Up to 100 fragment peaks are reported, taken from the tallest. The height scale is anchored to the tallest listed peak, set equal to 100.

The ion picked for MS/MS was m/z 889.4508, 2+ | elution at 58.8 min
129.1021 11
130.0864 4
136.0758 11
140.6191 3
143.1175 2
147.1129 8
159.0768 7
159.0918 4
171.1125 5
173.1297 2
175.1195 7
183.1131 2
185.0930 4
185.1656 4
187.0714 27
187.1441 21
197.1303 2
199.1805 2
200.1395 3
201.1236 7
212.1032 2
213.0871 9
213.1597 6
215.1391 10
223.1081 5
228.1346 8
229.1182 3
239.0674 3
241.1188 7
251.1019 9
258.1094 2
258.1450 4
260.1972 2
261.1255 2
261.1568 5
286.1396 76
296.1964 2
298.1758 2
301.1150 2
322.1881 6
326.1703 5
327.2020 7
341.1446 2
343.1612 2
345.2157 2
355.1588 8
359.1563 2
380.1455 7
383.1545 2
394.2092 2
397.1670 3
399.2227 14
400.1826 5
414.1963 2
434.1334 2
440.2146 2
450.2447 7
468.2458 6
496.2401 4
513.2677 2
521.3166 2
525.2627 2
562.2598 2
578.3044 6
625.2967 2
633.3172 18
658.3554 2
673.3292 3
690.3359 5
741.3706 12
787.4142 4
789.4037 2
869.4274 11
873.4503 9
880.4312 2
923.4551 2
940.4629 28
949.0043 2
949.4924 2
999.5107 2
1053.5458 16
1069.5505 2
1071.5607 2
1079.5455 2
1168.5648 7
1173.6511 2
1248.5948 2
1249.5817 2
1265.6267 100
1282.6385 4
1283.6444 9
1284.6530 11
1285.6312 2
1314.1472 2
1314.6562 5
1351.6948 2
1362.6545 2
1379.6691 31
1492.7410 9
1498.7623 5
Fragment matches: y1 +R at 175.1195; y2 +F at 322.1881; y3 +Q at 450.2447; y4 +Q at 578.3044; y5 +Y at 741.3706; y6 +Q at 869.4274; y7 +A at 940.4629; y8 +I at 1053.5458; y9 +D at 1168.5648; y10 +P at 1265.6267; y10++ at 633.3172; y11 +N at 1379.6691; y11++ at 690.3359; y12 +L at 1492.7410; b2 +DA at 187.0714; b3 +V at 286.1396; b4 +L at 399.2227; b5 +N at 513.2677; y10-NH3 at 1248.5948; y11-NH3 at 1362.6545; y13-H2O++ at 787.4142; b5-NH3 at 496.2401; a2 at 159.0768; a3 at 258.1450; parent-H2O++ at 880.4312; int(AV-CO) at 143.1175; int(AV) at 171.1125; int(PD-CO) at 185.0930; int(VL-CO) at 185.1656; int(LN-CO) at 200.1395; int(DI-CO) at 201.1236; int(NP) at 212.1032; int(PD) at 213.0871; int(VL) at 213.1597; int(LN) at 228.1346; int(DI) at 229.1182; int(PDI) at 326.1703; int(VLN) at 327.2020; int(LNPD) at 440.2146; int(PDIAQ) at 525.2627; Imm-Y at 136.0758
Call: DAVLNPDIAQYQQFR
How sure: 0.99
Modified residues: none; Chemical formula: C79H120N22O25; Bonds covered: 13 of 14; Protein match: Uncharacterized protein (PSYICH_LOCUS10360, A0A9P0CXU6); Observed mass: 1776.887 Da; Specificity: one end was not made by the enzyme; Residues the ladder does not order: D1-A2

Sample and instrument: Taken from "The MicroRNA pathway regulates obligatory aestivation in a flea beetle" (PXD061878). The sample analysed here came from Psylliodes chrysocephalus. Sample conditions: material: whole body, adult females (pool of 4). Protease used: trypsin. Note that the data were acquired on Q Exactive with HCD fragmentation.